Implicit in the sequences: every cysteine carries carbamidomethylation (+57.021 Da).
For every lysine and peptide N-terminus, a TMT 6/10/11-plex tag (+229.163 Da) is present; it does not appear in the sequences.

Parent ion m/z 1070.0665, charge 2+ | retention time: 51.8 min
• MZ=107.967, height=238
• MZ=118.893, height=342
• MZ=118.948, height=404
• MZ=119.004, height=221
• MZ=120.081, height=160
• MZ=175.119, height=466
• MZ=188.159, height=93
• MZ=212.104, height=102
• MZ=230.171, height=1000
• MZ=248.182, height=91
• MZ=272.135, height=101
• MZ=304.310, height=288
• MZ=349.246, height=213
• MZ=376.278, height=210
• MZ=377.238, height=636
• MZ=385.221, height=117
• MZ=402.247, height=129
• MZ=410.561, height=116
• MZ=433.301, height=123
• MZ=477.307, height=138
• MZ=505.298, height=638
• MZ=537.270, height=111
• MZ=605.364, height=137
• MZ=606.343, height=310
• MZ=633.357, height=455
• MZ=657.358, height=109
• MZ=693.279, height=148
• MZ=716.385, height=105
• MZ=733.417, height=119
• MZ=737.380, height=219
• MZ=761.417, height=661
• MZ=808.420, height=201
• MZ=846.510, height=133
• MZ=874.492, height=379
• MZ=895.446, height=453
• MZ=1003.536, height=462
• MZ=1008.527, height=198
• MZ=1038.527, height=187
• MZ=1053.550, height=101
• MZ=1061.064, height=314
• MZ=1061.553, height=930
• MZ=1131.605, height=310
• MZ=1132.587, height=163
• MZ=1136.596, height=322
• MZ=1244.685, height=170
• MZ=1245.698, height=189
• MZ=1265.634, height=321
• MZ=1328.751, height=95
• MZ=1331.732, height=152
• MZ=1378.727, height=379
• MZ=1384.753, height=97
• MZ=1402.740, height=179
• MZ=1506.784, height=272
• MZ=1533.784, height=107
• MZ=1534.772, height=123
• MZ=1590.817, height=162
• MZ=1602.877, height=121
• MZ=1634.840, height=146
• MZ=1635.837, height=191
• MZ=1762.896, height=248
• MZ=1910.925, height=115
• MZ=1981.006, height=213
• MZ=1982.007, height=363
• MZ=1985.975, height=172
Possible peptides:
1. FQQQLEQLSAMGFLNR (prob. 99%)
Chemical formula: C92[13C]4H152N25[15N]O27S
Calculated monoisotopic mass: 2138.1145 Da
Mass error: +1.8 ppm
Bond coverage: 14 of 15
From protein: Ubiquilin-1 (Ubqln1, Q9JJP9)
Location: 540-555
Precursor neutral mass: 2138.118 Da
Fragment annotation: cleaved tag at 230.171, precursor-NH3++ at 1061.553, b4 at 761.417, b2 at 505.298, b1 at 377.238, y1 at 175.119, b6 at 1003.536, b3 at 633.357, y8 at 895.446, b5 at 874.492, y12 at 1378.727, y10 at 1136.596, y11 at 1265.634, precursor-H2O++ at 1061.064, y5 at 606.343, b7 at 1131.605, y13 at 1506.784, y15 at 1762.896, y6 at 737.380, a1 at 349.246, y7 at 808.420, y9 at 1008.527, y14 isotope at 1635.837, b8 isotope at 1245.698, b10 at 1402.740, b8 at 1244.685, b12 at 1590.817, immonium F at 120.081, b9 at 1331.732, y14 at 1634.840, a2 at 477.307, a3 at 605.364, a5 at 846.510, y3 at 402.247, a4 at 733.417, y3-NH3 at 385.221, b11 at 1533.784, y2-NH3 at 272.135, b10-H2O at 1384.753

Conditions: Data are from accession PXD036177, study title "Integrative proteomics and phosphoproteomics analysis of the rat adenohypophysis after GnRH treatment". Taxon: Rattus norvegicus. Recorded for this sample: material: adenohypophysis; multiplexed conditions: negative control and GnRH (gonadorelin) treated. Protease for the digest: trypsin. The measurements used Q Exactive HF as the mass spectrometer and HCD for fragmentation.